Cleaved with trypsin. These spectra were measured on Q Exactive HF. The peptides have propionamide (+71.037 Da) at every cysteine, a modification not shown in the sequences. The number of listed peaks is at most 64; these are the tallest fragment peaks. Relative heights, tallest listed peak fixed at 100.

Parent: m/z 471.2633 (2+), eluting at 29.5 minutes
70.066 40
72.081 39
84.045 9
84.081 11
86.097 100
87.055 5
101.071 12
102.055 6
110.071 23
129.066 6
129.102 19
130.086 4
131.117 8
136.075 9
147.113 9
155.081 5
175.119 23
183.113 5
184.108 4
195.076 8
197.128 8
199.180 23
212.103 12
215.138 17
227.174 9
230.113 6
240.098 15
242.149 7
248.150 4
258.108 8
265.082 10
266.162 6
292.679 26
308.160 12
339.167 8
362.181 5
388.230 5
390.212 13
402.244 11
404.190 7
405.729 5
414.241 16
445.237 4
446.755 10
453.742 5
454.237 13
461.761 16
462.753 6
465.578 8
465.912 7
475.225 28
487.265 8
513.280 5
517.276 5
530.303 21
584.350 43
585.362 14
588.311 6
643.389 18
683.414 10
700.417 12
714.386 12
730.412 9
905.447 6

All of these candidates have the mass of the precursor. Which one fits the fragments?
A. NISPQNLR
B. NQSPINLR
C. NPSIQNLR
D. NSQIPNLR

C, which is NPSIQNLR.

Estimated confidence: 0.99
Peak annotations: 70.07 imm. P; 84.05 imm. Q-NH3; 86.10 imm. L/I; 87.06 a1; 101.07 imm. Q; 175.12 y1; 184.11 a2; 195.08 b2-NH3; 212.10 b2; 402.24 y3; 405.73 y7-NH3++; 414.24 y7++; 462.75 parent-NH3++; 513.28 y4-NH3; 530.30 y4; 643.39 y5; 730.41 y6
Likely interfering peptide: EIHKPGYLANDR (3+), giving 404.19 y3; 475.23 y4; 588.31 y5; 905.45 y8